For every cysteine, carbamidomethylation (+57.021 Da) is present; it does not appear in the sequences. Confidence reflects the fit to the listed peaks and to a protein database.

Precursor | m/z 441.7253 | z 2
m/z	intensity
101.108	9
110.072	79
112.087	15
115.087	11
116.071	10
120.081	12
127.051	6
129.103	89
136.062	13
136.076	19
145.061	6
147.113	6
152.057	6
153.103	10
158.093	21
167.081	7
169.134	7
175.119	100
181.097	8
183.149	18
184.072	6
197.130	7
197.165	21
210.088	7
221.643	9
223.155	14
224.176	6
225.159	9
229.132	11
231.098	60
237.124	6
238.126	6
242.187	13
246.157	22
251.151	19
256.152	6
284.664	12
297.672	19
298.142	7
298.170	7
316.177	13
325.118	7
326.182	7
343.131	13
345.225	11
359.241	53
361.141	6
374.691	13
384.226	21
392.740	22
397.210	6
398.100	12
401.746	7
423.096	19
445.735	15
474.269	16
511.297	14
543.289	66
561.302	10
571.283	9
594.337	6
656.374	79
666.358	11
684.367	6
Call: KIS[Phospho]DLAR
Certainty: 99%
Alternative assignments: none
Modifications: phosphorylation on S3; Calculated monoisotopic mass: 881.4372 Da; Precursor mass error: -1.3 ppm; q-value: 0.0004; Protein: Involucrin repeat protein (NCU02793, V5IRA6); Position in protein: 267-273; Taxon: Neurospora crassa; Measured neutral mass: 881.436 Da
Annotated peaks:
101.108	9	a1
110.072	79	?
112.087	15	imm. R-NH3
115.087	11	?
116.071	10	?
120.081	12	?
127.051	6	?
129.103	89	?
136.062	13	?
136.076	19	?
145.061	6	?
147.113	6	?
152.057	6	?
153.103	10	?
158.093	21	y1-NH3
167.081	7	?
169.134	7	?
175.119	100	y1
181.097	8	?
183.149	18	?
184.072	6	?
197.130	7	?
197.165	21	?
210.088	7	?
221.643	9	?
223.155	14	?
224.176	6	b2-H2O
225.159	9	b2-NH3
229.132	11	y2-NH3
231.098	60	?
237.124	6	?
238.126	6	?
242.187	13	b2
246.157	22	y2
251.151	19	?
256.152	6	?
284.664	12	?
297.672	19	?
298.142	7	?
298.170	7	?
316.177	13	?
325.118	7	?
326.182	7	?
343.131	13	?
345.225	11	?
359.241	53	y3
361.141	6	?
374.691	13	?
384.226	21	?
392.740	22	precursor-H3PO4 2+
397.210	6	?
398.100	12	?
401.746	7	?
423.096	19	?
445.735	15	?
474.269	16	y4
511.297	14	?
543.289	66	y5-H3PO4
561.302	10	?
571.283	9	?
594.337	6	?
656.374	79	y6-H3PO4
666.358	11	?
684.367	6	?

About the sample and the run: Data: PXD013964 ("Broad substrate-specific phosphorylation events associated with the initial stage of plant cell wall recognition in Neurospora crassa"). Material from Neurospora crassa was analysed. Sample conditions: strain: FGSC 2489; genotype: wild type; medium: Vogel's salts, pre-grown on 2% sucrose; treatment: D-xylose; dose: 2 mM; time: 2 minute; extract: IMAC phosphopeptide enrichment. Enzymatic digestion was performed using trypsin. The mass spectrometer used for acquisition was Q Exactive.